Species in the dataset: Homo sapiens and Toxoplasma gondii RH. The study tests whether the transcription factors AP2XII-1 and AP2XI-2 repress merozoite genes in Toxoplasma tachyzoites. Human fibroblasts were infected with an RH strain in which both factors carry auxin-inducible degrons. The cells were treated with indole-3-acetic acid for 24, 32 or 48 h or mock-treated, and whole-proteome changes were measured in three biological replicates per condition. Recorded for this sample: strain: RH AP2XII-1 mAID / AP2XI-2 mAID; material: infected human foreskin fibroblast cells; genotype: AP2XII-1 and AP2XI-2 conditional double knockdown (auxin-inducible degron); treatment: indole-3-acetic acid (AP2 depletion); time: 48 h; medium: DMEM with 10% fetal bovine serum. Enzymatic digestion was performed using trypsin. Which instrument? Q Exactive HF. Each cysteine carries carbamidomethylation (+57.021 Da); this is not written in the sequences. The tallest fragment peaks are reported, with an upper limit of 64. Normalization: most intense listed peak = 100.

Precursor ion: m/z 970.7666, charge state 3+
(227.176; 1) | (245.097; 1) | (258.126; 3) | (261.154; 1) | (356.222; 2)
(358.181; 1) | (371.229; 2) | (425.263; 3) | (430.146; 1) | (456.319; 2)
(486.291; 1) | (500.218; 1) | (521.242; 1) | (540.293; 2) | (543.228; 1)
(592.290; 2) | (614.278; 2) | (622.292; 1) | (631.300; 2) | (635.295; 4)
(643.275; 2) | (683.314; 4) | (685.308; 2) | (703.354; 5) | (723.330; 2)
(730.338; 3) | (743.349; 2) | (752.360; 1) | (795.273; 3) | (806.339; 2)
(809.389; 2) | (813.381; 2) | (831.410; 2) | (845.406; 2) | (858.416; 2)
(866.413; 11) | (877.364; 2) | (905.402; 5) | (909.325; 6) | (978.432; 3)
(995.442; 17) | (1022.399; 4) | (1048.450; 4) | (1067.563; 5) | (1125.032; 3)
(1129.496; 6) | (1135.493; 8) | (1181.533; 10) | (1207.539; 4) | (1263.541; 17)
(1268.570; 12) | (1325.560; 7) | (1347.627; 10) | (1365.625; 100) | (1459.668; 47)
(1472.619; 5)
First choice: SDTPM(ox)LYAYMNELPSWEYYDLHR
ID confidence: 0.90
PTMs: oxidation on M5
Molecular formula: C132H184N30O41S2
Calculated mass: 2909.2677 Da
Mass error: +3.5 ppm
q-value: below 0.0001
Order not shown by the fragments: S1-L13, L21-R23
Matched peaks: 245.10 [internal-PM(ox)]; 358.18 [internal-PM(ox)L]; 425.26 [y3]; 500.22 [internal-PSWE]; 521.24 [internal-PM(ox)LY]; 540.29 [y4]; 643.28 [b6-H2O]; 683.31 [y10^2+]; 703.35 [y5]; 806.34 [b7-H2O]; 866.41 [y6]; 877.36 [b8-H2O]; 978.43 [y7-NH3]; 995.44 [y7]; 1181.53 [y8]; 1268.57 [y9]; 1347.63 [y10-H2O]; 1365.63 [y10]